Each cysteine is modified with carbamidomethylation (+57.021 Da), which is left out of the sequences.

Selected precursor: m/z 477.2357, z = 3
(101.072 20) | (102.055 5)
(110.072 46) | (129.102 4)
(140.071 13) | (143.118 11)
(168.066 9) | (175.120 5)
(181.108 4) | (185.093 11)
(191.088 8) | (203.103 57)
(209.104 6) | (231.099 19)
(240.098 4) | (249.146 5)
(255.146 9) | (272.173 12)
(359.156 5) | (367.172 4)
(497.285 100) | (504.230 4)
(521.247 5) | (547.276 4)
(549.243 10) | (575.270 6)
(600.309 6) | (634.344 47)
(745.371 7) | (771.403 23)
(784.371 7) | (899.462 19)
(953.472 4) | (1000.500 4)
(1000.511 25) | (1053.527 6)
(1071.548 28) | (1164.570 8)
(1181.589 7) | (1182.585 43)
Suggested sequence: TEQATGAHHPQPR (99%)
Modifications: none
Calculated monoisotopic mass: 1428.6858 Da
Cleavages seen: 9 of 12
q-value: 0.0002
Protein match: Acetolactate synthase (ilvB2, A0ABY3YXL5)
Measured neutral mass: 1428.685 Da
Residues whose order the peaks leave open: T1-E2, G6-A7, P10-Q11
Interpreted peaks: 101.072 imm. Q, 102.055 imm. E, 110.072 imm. H, 175.120 y(1)+, 181.108 int AH-CO, 203.103 a(2)+, 209.104 int AH, 231.099 b(2)+, 249.146 y(4)++, 255.146 y(2)-NH3+, 272.173 y(2)+, 359.156 b(3)+, 367.172 int TGAH, 497.285 y(4)+, 600.309 y(11)++, 634.344 y(5)+, 771.403 y(6)+, 899.462 y(8)+, 1000.511 y(9)+, 1071.548 y(10)+, 1181.589 y(11)-H2O+, 1182.585 y(11)-NH3+

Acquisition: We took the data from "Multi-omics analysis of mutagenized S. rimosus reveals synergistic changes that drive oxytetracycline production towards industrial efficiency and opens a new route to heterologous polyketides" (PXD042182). The sample is from Streptomyces rimosus subsp. rimosus. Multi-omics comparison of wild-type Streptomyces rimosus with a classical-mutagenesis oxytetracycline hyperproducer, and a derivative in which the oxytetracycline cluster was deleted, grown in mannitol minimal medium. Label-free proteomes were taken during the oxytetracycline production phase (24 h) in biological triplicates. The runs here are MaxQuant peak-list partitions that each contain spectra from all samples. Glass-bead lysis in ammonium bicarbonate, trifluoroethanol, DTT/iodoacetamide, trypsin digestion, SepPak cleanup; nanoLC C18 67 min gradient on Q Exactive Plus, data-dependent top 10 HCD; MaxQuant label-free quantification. Protease used: trypsin. The peak lists were processed by MaxQuant, which moves fragments of known charge to their 1+ m/z.